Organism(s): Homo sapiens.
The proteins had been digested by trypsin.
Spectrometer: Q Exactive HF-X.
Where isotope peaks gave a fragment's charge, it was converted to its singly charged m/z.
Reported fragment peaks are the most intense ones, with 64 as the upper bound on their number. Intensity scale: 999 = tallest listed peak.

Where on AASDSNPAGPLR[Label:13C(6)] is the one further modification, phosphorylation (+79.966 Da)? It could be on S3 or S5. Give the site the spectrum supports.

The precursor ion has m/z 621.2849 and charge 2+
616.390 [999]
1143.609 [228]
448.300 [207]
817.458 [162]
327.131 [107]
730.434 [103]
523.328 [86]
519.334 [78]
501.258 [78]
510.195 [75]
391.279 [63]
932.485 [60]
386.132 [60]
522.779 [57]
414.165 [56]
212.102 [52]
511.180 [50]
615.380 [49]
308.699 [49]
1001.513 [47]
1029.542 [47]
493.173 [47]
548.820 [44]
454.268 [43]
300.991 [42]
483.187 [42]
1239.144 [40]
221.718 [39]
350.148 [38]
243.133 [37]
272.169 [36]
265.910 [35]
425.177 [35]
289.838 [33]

The site is S3, that is, AAS[Phospho]DSNPAGPLR[Label:13C(6)]. The fragment evidence, y8 at 817.458 and y9 at 932.485, agrees with S3 but not with S5.

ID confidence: 0.99
Peak assignments:
y3 391.279
y4 448.300
y5 519.334
y6 616.390
y6^2 308.699
y7 730.434
y8 817.458
y9 932.485
y10-H3PO4 1001.513
y10-H3PO4^2 501.258
b3-H3PO4 212.102
b4-H3PO4 327.131
b5-H3PO4 414.165